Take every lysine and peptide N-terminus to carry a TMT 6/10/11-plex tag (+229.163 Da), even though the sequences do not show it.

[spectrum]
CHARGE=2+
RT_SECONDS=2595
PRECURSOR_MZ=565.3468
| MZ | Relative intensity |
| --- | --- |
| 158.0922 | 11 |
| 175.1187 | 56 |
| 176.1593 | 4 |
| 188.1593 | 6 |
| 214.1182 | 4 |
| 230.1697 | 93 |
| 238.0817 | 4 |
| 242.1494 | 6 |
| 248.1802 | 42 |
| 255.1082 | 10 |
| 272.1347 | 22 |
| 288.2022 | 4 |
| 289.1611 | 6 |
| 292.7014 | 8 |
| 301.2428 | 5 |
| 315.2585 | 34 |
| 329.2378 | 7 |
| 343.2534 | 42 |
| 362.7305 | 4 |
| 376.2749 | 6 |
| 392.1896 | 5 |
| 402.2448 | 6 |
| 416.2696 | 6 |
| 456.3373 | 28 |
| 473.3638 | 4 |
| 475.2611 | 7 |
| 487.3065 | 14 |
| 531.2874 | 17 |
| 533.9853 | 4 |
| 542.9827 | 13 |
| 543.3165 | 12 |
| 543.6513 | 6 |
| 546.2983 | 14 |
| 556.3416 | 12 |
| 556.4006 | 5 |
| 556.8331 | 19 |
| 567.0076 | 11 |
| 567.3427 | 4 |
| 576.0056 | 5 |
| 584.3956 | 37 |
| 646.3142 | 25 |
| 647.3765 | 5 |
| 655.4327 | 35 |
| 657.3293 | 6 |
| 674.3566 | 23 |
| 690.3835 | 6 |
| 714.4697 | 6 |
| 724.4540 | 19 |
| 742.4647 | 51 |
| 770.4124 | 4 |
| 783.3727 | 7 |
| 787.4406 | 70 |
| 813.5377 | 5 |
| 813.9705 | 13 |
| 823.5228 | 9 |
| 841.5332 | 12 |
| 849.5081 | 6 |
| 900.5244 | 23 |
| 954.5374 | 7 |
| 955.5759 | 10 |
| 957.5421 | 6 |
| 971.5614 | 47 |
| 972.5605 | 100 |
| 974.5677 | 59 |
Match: ILQASVNR
ID confidence: 99%
Molecular formula: C46[13C]4H89N14[15N]O14
Calculated monoisotopic mass: 1128.6818 Da
Mass error: -2.4 ppm
Matched intensity: 56%
Backbone bonds with an ion: 7 of 7
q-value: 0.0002
Species: Drosophila melanogaster
Measured neutral mass: 1128.679 Da
Annotation: [(158.0922, "y1-NH3"), (175.1187, "y1"), (214.1182, "int. VN"), (230.1697, "cleaved tag"), (242.1494, "int. LQ"), (272.1347, "y2-NH3"), (289.1611, "y2"), (315.2585, "a1"), (343.2534, "b1"), (456.3373, "b2"), (475.2611, "y4"), (546.2983, "y5"), (556.3416, "p-H2O²⁺"), (556.4006, "a3"), (556.8331, "p-NH3²⁺"), (584.3956, "b3"), (655.4327, "b4"), (657.3293, "y6-NH3"), (674.3566, "y6"), (714.4697, "a5"), (724.4540, "b5-H2O"), (742.4647, "b5"), (770.4124, "y7-NH3"), (787.4406, "y7"), (813.5377, "a6"), (823.5228, "b6-H2O"), (841.5332, "b6"), (955.5759, "b7")]

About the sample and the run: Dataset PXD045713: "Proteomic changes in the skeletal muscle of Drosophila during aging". In terms of species, the sample is from Drosophila melanogaster. Sample details: run type: fraction series; strain: w1118; material: thorax (skeletal muscle), male; mixed conditions: age 1 week and 8 weeks; fraction: 5. Cleavage enzyme: trypsin. The spectra come from Orbitrap Fusion, and fragmentation was by HCD.